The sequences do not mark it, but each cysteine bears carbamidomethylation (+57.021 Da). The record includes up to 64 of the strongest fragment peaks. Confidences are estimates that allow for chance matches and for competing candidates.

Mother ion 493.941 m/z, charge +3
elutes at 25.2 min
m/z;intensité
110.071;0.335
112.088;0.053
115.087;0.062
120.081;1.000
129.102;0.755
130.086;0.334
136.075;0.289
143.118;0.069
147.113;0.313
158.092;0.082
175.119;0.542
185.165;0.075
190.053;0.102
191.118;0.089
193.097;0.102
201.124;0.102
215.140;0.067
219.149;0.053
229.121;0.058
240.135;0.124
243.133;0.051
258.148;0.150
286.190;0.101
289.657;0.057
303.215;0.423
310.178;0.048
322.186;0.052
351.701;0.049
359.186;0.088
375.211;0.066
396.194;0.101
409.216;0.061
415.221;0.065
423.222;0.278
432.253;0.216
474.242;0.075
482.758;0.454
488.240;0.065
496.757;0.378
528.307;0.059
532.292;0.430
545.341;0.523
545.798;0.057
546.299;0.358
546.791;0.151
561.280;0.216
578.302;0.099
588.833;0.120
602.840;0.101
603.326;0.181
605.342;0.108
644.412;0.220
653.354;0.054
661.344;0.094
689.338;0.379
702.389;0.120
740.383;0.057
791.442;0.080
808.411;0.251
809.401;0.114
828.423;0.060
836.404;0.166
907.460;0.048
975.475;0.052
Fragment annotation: no ion series assigned
ID: none found
Measured neutral mass: 1478.801 Da

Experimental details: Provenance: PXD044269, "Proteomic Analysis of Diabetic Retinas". The sample comes from Mus musculus. Conditions of this sample: strain: C57BL/6J; material: retina; extract: global proteome (no glycan enrichment). The protease used was trypsin. The measurements used LTQ Orbitrap Velos as the mass spectrometer and HCD for fragmentation.